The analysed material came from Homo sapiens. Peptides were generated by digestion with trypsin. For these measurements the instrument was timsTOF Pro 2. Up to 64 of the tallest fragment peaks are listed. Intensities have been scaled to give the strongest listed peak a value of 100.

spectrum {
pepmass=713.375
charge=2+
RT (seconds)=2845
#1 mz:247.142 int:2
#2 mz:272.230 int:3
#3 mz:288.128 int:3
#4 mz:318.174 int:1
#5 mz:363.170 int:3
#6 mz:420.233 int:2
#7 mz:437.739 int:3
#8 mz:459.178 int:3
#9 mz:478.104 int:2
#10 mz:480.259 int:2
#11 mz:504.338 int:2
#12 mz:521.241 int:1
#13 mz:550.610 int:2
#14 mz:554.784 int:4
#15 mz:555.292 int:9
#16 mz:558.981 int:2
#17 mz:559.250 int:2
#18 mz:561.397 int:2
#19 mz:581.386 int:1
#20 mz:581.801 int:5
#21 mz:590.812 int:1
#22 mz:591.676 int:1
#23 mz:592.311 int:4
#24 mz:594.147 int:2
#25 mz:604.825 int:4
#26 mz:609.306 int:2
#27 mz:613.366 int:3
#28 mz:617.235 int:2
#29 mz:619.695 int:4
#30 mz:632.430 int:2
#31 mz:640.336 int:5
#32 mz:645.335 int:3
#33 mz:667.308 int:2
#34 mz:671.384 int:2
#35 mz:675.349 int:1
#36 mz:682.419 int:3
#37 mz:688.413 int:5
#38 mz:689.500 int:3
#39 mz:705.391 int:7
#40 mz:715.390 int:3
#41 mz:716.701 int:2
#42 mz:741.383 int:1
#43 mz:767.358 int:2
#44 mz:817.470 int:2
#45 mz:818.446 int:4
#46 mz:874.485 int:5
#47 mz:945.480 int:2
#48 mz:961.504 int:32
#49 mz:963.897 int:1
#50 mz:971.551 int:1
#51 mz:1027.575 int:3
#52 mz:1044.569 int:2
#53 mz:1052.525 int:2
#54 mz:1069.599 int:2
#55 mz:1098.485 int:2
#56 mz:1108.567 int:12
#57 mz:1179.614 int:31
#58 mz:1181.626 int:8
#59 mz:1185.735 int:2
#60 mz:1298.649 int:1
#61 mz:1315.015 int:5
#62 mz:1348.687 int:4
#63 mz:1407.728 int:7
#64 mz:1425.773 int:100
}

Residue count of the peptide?
The peptide is 13 residues long.

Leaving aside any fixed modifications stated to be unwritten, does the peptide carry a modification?
No, there is none to report.

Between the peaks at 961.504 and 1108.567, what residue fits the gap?
A residue mass of 147.068, that of phenylalanine (F), matches the observed gap of 147.063.

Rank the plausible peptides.
FVAFSGEGQSLRK 0.99

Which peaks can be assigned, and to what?
247.142 (b2), 437.739 (y8++), 554.784 (y10++), 581.801 (y11-NH3++), 609.306 (b6), 613.366 (y5-H2O), 640.336 (b12++), 671.384 (y6-NH3), 688.413 (y6), 874.485 (y8), 961.504 (y9), 1108.567 (y10), 1179.614 (y11)

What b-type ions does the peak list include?
b2, b6 and b12.